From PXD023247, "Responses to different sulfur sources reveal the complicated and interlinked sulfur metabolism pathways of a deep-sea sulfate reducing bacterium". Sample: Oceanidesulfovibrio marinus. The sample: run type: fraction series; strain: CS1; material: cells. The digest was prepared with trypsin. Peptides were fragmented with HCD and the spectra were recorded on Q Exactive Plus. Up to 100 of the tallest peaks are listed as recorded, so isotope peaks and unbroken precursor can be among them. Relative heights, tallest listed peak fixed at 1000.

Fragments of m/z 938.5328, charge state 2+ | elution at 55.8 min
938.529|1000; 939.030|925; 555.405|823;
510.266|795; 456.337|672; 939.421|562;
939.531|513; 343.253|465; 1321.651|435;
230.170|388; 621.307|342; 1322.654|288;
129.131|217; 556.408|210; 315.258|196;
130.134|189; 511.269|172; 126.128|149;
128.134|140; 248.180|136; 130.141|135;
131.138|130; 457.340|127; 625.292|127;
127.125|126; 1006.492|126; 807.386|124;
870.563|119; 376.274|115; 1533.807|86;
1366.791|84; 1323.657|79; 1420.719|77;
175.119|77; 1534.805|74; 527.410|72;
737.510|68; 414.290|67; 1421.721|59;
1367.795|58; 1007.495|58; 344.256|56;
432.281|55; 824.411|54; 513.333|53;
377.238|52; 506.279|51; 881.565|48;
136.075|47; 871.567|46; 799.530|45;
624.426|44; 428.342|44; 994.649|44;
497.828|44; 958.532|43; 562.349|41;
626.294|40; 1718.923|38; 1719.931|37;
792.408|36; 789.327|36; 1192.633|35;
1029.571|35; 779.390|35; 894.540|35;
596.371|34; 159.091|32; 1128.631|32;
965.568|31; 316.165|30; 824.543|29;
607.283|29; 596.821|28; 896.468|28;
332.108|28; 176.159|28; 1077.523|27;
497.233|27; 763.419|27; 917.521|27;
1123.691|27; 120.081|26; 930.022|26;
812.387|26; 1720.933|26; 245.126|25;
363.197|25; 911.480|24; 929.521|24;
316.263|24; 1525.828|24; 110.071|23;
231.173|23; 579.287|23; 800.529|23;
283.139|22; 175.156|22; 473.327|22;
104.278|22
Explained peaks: 175.119 y1, 363.197 y3, 510.266 y4, 625.292 y5, 1006.492 y10, 1077.523 y11, 1321.651 y13, 1420.719 y14, 1533.807 y15, 343.253 b1, 456.337 b2, 555.405 b3, 799.530 b5, 870.563 b6, 1366.791 b12, 245.126 y2-NH3, 607.283 y5-H2O, 315.258 a1, 428.342 a2, 527.410 a3, 929.521 precursor-H2O^2, 938.529 precursor^2, 283.139 int APGG, 316.165 int PFA, 497.233 int PGGAVD, 120.081 imm F, 230.170 intact tag, 126.128 tag reporter, 127.125 tag reporter, 128.134 tag reporter, 129.131 tag reporter, 130.134 tag reporter, 130.141 tag reporter, 131.138 tag reporter, 231.173 intact tag iso1, 316.263 a1 iso1, 344.256 b1 iso1, 457.340 b2 iso1, 511.269 y4 iso1, 556.408 b3 iso1, 626.294 y5 iso1, 800.529 b5 iso1, 871.567 b6 iso1, 930.022 precursor-H2O^2 iso1, 939.030 precursor^2 iso1, 939.531 precursor^2 iso2, 1007.495 y10 iso1, 1322.654 y13 iso1, 1323.657 y13 iso2, 1367.795 b12 iso1, 1421.721 y14 iso1, 1534.805 y15 iso1
Sequence: (tmt)-IIVPFAPGGAVDFTSR (confidence 99%)
Chemical formula: C85[13C]4H139N20[15N]O23 | Monoisotopic mass: 1875.0457 Da | Error: +2.8 ppm | Order not shown by the fragments: P4-F5, P7-V11, T14-S15
Looks chimeric with: (tmt)-LAPLLSGLESDEAVYAGLQM(ox)HK(tmt) (3+), giving 376.274 y1, 414.290 b2, 513.333 y2, 624.426 b4, 737.510 b5, 824.543 b6, 881.565 b7, 958.532 y6, 994.649 b8, 1029.571 y7, 1123.691 b9, 1192.633 y8, 1525.828 b13